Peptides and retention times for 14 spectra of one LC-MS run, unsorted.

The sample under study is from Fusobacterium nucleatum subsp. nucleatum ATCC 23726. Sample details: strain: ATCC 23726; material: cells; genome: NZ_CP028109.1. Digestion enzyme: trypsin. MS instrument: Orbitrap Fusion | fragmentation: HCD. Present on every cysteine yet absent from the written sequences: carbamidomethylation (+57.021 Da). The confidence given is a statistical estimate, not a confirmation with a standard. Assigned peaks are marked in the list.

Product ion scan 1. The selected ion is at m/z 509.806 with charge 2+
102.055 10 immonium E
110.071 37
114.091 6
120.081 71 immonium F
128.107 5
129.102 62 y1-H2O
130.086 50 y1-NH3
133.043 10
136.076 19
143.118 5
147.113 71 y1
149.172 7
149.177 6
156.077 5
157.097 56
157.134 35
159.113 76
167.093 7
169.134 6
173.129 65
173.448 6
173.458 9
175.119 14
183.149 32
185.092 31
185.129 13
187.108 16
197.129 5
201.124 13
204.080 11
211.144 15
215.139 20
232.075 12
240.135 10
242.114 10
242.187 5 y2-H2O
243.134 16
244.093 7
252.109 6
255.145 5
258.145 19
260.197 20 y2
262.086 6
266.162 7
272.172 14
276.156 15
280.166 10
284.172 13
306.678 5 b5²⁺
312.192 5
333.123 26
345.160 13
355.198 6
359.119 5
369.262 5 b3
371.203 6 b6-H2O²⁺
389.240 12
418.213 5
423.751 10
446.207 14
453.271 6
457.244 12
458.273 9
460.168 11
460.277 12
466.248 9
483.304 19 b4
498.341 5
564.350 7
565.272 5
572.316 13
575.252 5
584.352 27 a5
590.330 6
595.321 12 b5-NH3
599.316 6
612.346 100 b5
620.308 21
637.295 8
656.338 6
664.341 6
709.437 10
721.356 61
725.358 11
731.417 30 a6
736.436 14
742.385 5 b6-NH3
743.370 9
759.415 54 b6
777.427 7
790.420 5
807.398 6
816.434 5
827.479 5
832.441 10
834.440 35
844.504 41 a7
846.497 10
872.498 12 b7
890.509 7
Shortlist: {"RVLNEFLK": "95%"}
Probably co-isolated: SPLTCALEK [z=2] - b2 (185.092) | y2 (276.156) | y3 (389.240) | y4 (460.277) | y5 (620.308) | y6 (721.356) | y7 (834.440)
Retention time: 63.3 min

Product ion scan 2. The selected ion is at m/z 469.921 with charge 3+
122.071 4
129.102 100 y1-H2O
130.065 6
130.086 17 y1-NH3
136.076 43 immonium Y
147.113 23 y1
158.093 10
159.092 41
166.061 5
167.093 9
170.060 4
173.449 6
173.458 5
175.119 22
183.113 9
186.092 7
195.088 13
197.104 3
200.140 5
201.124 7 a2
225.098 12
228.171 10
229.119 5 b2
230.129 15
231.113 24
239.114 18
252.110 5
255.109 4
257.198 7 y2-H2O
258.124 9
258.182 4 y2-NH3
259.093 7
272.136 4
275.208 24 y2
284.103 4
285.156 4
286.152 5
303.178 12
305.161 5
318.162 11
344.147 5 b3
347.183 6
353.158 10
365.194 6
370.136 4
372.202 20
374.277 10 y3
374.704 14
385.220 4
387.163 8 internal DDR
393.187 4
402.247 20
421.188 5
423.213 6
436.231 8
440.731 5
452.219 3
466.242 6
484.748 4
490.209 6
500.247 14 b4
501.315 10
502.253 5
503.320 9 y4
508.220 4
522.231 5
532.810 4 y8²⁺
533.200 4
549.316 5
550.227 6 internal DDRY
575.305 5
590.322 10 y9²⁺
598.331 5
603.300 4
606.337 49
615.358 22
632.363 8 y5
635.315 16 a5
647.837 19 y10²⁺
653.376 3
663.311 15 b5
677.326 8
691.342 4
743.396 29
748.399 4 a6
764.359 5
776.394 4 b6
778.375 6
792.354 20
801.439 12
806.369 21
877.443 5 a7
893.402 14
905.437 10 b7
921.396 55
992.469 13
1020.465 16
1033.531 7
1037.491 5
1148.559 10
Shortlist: {"LDDRYIEEVKK": "99%"}
Probably co-isolated: THNLHWNVVGAR [z=3] - y1 (175.119) | b2 (239.114) | y3 (303.178) | b3 (353.158) | y4 (402.247) | b4 (466.242) | y5 (501.315) | b5 (603.300) | y6 (615.358) | y7 (801.439)
Retention time: 56.2 min

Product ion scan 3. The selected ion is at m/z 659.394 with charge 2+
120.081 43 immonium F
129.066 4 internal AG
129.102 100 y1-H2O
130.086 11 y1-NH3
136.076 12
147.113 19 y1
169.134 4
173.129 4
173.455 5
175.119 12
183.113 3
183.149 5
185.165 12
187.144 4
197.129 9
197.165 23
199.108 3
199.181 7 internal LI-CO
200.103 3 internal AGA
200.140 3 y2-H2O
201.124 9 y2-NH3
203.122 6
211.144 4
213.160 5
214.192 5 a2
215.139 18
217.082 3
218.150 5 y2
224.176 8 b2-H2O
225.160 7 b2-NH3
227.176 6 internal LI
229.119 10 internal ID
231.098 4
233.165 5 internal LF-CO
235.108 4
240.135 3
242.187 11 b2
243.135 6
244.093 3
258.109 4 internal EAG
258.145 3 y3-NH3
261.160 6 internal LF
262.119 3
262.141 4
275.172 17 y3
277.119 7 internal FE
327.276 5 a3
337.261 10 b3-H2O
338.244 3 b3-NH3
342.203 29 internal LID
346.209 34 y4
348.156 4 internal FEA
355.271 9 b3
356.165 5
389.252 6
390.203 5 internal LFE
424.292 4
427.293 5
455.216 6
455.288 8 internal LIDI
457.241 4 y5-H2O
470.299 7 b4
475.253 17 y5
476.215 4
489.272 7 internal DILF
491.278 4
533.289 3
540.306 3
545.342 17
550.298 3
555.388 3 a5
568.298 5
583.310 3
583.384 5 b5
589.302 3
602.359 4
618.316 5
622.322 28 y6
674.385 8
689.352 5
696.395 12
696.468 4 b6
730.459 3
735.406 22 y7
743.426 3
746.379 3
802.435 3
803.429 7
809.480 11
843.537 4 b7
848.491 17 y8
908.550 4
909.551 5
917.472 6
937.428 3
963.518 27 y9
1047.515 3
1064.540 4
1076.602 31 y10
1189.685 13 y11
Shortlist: {"KLIDILFEAGAK": "99%"}
Retention time: 102.8 min

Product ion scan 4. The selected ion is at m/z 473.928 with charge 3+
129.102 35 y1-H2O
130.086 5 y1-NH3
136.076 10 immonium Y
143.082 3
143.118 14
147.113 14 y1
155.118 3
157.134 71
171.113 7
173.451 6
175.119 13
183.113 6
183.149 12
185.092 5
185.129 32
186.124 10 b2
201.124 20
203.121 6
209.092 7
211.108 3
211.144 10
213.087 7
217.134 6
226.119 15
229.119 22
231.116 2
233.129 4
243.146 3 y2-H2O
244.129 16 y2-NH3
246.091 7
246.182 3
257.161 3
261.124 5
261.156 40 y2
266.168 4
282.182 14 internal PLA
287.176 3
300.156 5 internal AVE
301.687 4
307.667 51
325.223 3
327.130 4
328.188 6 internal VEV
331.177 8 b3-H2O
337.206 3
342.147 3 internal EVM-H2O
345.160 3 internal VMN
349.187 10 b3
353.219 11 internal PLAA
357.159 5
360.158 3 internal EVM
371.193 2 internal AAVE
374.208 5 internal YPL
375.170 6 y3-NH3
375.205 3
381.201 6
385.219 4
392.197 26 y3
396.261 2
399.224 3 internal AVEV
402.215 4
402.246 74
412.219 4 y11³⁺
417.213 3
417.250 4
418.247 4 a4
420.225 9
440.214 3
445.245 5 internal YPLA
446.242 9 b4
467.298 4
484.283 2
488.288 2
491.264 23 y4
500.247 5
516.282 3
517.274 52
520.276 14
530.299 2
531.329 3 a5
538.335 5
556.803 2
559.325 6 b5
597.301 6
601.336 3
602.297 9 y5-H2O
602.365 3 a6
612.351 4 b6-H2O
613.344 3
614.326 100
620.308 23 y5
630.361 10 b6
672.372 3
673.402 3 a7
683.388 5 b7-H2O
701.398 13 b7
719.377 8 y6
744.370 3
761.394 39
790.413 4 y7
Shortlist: {"GKYPLAAVEVMNK": "99%"}
Retention time: 73.5 min

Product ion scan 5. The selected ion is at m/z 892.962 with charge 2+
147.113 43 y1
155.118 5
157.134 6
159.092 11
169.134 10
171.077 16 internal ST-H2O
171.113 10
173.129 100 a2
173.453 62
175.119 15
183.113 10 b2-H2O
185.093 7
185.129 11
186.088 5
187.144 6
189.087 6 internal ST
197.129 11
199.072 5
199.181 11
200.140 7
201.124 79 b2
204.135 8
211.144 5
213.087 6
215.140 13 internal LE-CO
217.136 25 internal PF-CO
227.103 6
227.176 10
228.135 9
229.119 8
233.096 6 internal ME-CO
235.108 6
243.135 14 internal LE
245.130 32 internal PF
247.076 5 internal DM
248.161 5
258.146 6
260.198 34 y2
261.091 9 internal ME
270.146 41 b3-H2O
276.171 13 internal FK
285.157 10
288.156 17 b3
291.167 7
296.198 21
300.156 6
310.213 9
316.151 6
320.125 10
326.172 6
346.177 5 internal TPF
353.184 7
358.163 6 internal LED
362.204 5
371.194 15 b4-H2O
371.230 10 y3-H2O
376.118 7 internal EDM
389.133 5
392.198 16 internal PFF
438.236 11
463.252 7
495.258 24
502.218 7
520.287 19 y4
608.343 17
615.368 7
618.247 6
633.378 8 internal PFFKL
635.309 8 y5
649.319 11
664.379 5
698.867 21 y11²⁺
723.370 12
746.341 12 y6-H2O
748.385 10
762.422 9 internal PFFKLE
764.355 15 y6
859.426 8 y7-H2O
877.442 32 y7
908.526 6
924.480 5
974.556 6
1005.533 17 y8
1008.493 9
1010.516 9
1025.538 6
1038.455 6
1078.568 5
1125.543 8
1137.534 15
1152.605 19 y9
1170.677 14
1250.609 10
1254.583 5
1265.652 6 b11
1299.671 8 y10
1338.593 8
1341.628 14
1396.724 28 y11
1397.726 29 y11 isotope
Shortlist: {"SLSTPFFKLEDMELK": "99%"}
Retention time: 107.3 min

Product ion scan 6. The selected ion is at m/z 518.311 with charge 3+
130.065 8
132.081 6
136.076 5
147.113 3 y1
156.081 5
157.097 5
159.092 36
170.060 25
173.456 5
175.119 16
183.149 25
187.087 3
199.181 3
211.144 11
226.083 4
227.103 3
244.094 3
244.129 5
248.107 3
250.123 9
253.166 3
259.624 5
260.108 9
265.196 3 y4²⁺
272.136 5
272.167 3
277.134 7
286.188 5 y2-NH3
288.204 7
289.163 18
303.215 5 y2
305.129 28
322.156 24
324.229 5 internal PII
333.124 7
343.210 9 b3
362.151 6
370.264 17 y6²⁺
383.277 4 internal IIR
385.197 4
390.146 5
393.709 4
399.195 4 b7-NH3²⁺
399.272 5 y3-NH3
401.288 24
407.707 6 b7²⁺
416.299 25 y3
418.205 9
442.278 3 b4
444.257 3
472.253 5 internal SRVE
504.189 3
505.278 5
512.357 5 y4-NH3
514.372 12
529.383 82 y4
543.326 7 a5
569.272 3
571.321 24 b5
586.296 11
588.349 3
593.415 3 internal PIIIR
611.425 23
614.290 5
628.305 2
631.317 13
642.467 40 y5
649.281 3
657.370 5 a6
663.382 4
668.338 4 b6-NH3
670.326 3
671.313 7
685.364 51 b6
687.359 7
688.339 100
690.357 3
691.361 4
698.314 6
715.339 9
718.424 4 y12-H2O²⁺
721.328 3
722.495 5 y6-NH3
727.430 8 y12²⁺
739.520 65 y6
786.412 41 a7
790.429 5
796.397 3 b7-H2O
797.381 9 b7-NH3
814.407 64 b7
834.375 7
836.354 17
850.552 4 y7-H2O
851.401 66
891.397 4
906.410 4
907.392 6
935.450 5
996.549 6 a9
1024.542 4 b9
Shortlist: {"VSRVENEPIIIRK": "99%"}
Retention time: 52.0 min

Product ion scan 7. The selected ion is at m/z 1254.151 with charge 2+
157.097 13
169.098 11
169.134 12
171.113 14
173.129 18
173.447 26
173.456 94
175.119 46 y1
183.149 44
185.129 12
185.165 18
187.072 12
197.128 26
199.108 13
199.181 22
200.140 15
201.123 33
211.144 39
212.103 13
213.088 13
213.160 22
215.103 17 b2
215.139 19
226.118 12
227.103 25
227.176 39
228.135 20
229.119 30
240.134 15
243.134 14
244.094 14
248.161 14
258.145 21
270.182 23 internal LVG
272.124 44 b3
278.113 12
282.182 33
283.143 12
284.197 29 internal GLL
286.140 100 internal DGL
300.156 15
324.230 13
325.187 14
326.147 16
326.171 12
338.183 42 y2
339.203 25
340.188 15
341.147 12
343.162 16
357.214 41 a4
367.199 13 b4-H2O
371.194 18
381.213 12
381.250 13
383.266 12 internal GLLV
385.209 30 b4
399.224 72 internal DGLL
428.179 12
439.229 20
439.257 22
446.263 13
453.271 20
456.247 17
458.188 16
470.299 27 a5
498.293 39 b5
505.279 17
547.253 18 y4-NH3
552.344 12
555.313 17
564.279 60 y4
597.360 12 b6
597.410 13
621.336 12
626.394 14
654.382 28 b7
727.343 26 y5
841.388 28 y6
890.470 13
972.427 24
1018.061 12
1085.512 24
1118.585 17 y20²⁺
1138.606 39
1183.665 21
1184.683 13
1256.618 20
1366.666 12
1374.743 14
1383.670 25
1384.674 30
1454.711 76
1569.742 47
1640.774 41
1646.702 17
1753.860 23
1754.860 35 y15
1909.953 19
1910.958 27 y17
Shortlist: {"VDGLLVGVVANAQGLLM[+15.9949]NYPEYR": "99%"}
Retention time: 128.9 min

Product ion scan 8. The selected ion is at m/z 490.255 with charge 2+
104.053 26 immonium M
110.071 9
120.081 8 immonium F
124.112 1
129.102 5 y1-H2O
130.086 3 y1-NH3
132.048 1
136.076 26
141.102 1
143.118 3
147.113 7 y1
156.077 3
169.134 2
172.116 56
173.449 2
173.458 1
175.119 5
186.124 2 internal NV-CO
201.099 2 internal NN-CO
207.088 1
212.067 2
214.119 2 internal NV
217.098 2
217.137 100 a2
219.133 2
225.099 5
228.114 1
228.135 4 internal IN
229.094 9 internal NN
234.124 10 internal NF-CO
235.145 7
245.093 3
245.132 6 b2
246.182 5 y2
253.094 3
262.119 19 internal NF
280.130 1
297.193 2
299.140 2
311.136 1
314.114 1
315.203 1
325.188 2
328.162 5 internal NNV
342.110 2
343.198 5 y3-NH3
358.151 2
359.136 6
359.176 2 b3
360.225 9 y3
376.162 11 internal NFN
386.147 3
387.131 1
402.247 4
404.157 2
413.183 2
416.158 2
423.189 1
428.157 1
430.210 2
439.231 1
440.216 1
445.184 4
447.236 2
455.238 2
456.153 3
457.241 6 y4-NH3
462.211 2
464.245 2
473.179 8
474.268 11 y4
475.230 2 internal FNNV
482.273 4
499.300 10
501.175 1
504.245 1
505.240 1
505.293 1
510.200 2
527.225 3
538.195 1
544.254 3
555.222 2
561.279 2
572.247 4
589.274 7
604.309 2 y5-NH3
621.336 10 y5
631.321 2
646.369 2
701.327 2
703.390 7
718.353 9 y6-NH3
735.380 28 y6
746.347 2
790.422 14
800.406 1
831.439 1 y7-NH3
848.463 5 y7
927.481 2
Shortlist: {"MINFNNVK": "99%"}
Retention time: 66.5 min

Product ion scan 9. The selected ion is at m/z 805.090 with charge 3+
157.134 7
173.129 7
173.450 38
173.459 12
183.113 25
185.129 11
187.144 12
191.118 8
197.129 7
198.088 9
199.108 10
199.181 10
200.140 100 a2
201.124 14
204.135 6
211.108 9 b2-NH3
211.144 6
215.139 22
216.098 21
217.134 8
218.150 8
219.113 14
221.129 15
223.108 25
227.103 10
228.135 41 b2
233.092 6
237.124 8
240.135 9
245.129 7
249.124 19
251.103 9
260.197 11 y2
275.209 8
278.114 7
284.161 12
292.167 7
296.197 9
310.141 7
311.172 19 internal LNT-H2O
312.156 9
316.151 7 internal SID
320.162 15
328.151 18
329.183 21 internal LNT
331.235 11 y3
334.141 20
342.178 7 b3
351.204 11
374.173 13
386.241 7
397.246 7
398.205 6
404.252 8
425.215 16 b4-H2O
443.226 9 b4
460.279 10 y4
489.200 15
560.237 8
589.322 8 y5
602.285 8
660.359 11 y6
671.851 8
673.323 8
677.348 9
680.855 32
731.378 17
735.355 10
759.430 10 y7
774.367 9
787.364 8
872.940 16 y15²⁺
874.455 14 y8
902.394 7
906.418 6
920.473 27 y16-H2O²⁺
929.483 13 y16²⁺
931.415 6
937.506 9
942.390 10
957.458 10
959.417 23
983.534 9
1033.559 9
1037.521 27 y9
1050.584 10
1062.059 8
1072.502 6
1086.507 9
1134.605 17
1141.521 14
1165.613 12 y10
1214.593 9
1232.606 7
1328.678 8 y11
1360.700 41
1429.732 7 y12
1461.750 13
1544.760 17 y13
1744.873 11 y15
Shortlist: {"NLNTIISIDTYKYDVAEEAIK": "99%"}
Probably co-isolated: LPFEDANDGISYTFAITPETLGKTDDEKK [z=4] - b2 (211.144) | y2 (275.209) | y3 (404.252) | b5 (602.285) | b6 (673.323) | y6 (735.355) | b7 (787.364) | b8 (902.394) | b9 (959.417) | y9 (1033.559) | b10 (1072.502) | y10 (1134.605) | y12 (1360.700) | y13 (1461.750)
Retention time: 103.6 min

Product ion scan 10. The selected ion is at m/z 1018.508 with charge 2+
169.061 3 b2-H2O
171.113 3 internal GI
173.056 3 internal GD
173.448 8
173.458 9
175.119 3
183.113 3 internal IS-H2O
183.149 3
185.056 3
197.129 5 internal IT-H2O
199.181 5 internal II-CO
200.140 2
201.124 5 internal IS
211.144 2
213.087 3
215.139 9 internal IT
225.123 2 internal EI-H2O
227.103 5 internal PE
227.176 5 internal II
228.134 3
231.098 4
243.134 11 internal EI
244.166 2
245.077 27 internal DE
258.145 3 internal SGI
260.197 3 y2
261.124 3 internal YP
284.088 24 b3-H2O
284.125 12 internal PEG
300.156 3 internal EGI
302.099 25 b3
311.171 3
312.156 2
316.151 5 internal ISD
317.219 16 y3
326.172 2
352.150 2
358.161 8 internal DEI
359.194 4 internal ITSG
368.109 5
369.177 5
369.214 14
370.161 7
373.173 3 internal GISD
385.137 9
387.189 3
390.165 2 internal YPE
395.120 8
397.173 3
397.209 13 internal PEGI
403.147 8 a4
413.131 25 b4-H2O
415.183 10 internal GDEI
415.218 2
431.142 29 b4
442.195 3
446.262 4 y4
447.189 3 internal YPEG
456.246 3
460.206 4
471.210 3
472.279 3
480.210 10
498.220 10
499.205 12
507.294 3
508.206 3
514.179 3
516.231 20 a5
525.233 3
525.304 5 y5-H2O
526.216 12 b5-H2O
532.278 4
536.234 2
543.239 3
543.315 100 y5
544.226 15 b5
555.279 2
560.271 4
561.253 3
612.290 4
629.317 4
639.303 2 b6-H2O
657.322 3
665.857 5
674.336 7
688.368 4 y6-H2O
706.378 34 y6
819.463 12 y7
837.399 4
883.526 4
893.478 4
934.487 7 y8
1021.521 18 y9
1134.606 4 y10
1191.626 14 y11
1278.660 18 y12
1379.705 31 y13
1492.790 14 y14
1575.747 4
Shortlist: {"EGDEIITSGISDIYPEGIK": "99%"}
Retention time: 100.1 min

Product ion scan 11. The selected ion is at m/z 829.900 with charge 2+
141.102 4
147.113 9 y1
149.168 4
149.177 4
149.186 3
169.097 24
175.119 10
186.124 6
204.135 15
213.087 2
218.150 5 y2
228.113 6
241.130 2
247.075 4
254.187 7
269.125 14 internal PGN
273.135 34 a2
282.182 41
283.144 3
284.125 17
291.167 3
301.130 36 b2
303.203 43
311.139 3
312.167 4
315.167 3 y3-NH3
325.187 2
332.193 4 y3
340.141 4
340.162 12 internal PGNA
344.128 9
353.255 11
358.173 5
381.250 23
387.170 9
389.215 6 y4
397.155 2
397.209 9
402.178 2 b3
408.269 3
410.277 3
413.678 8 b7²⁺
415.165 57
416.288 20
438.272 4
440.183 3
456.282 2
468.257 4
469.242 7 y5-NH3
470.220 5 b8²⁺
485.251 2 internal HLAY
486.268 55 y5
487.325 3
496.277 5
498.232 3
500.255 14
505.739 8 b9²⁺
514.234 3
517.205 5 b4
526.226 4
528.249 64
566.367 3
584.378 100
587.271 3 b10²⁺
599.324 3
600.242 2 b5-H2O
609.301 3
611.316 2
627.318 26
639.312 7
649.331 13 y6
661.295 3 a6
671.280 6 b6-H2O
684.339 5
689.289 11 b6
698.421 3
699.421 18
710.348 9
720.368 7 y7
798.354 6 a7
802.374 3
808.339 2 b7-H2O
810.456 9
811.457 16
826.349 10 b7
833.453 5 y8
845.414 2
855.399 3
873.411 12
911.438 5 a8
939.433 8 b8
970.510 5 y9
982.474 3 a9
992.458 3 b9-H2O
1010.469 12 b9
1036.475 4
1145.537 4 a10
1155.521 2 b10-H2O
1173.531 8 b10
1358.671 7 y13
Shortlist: {"HYTDTAHLAYPGNAK": "99%"}
Retention time: 49.3 min

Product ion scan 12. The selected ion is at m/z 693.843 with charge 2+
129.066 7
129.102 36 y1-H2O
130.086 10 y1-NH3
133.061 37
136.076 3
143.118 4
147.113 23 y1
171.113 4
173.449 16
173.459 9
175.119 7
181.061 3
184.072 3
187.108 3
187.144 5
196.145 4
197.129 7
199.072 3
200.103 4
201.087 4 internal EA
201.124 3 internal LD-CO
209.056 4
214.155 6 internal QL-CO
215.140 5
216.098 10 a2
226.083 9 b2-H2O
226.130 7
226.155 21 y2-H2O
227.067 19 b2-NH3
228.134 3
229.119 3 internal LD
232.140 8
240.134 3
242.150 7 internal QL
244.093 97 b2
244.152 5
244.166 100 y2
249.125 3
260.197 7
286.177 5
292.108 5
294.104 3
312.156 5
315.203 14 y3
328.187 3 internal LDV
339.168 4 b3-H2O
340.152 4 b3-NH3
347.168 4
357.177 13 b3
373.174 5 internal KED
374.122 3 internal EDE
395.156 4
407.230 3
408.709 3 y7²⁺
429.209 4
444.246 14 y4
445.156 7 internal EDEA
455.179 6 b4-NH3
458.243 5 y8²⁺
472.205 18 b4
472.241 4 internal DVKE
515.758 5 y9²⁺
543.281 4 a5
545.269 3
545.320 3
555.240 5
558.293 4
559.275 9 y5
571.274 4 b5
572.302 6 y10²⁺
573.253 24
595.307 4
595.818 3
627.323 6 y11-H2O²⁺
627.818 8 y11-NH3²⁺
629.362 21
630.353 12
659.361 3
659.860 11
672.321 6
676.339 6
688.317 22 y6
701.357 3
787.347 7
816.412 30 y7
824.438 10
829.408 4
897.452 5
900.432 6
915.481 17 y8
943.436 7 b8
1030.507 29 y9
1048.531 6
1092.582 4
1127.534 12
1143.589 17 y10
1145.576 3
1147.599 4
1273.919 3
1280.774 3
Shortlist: {"DQLDVKEDEAPK": "99%"}
Retention time: 44.3 min

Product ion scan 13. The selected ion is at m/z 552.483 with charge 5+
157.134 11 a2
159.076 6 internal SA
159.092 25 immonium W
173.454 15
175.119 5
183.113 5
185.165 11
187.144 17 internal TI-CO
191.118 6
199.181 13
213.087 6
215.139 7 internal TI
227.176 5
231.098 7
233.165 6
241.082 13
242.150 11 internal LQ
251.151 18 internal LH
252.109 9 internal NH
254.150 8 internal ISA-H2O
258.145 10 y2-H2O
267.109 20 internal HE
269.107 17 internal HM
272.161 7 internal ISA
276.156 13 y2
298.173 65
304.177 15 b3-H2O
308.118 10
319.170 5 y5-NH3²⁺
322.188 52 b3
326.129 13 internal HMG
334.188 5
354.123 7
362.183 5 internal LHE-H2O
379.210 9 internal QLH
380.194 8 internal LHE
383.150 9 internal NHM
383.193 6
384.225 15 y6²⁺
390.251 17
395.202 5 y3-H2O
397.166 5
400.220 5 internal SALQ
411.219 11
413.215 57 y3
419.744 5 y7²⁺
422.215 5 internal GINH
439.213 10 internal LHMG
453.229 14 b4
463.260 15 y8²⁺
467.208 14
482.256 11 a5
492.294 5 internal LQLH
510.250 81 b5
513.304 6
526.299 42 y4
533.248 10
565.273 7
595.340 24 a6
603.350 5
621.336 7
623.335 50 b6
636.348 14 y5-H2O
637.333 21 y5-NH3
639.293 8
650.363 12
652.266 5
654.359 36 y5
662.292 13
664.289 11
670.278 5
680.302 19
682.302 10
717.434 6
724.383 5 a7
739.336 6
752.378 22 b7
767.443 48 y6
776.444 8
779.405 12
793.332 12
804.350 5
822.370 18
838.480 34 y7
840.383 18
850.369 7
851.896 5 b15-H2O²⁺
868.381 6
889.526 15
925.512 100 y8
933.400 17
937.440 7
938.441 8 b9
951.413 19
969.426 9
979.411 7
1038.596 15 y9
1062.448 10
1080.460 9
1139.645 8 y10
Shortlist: {"ALHMGIEEGINHMWTISALQLHEK": "99%"}
Retention time: 105.0 min

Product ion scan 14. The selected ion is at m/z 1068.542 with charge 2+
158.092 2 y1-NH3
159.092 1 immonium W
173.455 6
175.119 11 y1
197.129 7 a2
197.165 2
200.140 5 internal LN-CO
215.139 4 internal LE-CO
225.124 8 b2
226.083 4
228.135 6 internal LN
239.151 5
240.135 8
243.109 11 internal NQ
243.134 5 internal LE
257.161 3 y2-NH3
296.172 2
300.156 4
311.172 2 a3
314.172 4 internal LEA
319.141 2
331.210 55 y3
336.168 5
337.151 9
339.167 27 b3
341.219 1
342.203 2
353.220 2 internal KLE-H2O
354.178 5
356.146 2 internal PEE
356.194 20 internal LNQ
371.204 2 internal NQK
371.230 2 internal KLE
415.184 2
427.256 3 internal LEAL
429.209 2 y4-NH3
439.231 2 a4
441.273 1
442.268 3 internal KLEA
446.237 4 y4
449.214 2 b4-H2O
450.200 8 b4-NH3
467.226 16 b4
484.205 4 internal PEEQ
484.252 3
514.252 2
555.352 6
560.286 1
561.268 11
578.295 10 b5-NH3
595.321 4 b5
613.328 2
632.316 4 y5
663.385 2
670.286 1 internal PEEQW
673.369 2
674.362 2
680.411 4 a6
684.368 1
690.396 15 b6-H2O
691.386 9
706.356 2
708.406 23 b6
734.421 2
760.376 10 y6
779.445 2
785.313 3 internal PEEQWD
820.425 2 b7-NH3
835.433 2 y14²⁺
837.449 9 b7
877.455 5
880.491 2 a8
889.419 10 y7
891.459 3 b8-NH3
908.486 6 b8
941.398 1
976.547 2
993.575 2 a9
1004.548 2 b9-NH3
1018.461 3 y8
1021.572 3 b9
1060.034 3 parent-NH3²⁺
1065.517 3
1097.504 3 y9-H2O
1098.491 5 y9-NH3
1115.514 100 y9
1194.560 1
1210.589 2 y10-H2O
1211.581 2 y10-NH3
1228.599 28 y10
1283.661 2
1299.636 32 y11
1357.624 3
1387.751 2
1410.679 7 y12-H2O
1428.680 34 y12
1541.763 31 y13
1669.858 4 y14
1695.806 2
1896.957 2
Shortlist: {"[-17.0265]-QLNQKLEALPEEQWDGVR": "99%"}
Retention time: 97.3 min